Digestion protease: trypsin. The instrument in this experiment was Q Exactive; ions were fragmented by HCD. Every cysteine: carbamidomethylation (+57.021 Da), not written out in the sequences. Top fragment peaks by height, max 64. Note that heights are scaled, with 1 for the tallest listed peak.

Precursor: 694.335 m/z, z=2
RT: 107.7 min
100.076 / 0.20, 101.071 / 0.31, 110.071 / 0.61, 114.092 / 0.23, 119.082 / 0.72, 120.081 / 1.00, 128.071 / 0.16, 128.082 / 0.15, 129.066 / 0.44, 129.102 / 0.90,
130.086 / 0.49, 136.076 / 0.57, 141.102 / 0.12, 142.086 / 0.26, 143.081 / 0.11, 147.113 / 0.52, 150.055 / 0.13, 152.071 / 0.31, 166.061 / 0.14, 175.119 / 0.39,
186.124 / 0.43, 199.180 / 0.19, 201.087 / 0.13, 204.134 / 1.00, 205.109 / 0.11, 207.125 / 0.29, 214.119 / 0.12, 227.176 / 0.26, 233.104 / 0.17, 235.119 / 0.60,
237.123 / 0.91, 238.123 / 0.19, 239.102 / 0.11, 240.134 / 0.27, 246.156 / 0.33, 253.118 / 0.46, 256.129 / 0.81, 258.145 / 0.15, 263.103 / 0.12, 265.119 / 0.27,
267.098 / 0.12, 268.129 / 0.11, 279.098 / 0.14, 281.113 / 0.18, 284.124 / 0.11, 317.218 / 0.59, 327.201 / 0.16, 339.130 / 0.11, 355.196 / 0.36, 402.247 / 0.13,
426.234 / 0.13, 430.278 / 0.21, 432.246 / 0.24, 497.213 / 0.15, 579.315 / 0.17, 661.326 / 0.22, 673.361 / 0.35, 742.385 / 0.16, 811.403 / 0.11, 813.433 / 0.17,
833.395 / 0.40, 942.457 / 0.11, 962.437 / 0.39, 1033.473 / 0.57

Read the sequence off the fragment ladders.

Charge 2+ and m/z 694.335 put the neutral mass of the precursor at 1386.655 Da.

y ladder from the C-terminus, baseline water + proton = 19.018:
y1 175.119: +156.101 = R
y2 246.156: +71.037 = A
y4 430.278: +184.122 = a gap (could be A + L/I, in either order)
y(n) 673.361: +243.083 = a gap (could be D + Q, or E + N, or G + W, in either order)
y(n) 833.395: +160.034 = C(+57.02)
y(n) 962.437: +129.042 = E
y(n) 1033.473: +71.036 = A
Last y ion to whole peptide (MH+): 354.19 = an unread stretch

The b series is read from the N-terminus and starts from a proton (1.007):
b1 142.086: +141.079 = V with the terminal +42.01
b2 256.129: +114.043 = N
b3 355.196: +99.067 = V
b4 426.234: +71.038 = A

The steps fix (+42.01)-VNVAEC[243.083 Da][184.122 Da]AR, where a mass stands for residues that they leave open.

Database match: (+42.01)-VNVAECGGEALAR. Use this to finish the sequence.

243.083 Da is GGE, whose residues add up to 243.086.
184.122 Da is AL, whose residues add up to 184.121.
Whole peptide: calculated 1386.656 Da, measured 1386.655.

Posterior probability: 0.85
Assignments:
b2	256.129
y10	1033.473
y8	833.395
y1	175.119
y9	962.437
b3	355.196
y7	673.361
y2	246.156
b1	142.086
a1	114.092
y4	430.278
a3	327.201
b4	426.234
b2-NH3	239.102